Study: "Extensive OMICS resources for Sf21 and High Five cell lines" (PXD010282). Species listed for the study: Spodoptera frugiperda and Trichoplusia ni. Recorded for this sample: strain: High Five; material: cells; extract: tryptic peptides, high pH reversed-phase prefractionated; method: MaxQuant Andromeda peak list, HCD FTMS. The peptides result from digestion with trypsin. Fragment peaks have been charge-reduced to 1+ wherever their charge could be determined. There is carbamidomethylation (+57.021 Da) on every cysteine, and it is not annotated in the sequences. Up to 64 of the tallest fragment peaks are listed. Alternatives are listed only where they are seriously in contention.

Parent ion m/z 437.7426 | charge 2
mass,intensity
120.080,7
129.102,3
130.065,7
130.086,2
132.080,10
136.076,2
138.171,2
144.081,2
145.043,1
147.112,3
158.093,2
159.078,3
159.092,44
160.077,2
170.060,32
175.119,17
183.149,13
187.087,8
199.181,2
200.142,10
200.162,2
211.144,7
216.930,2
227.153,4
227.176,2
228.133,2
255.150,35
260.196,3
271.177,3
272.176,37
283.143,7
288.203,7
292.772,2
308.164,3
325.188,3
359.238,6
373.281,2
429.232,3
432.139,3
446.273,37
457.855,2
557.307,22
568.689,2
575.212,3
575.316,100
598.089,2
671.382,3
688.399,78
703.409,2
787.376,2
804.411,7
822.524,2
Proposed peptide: WLESALR, 0.99
Modified residues: none
Chemical formula: C40H63N11O11
Mass error: -0.2 ppm
Cleavages seen: 6 of 6
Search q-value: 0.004
Order taken from the database: none
Annotated peaks: {"y5+": 575.32, "y6+": 688.40, "imm(W)": 159.09, "a2+": 272.18, "y4+": 446.27, "y5-H2O+": 557.31, "y1+": 175.12, "y2+": 288.20, "y3+": 359.24, "y2-NH3+": 271.18, "internal-SA": 159.08, "precursor-NH3++": 429.23, "y1-NH3+": 158.09}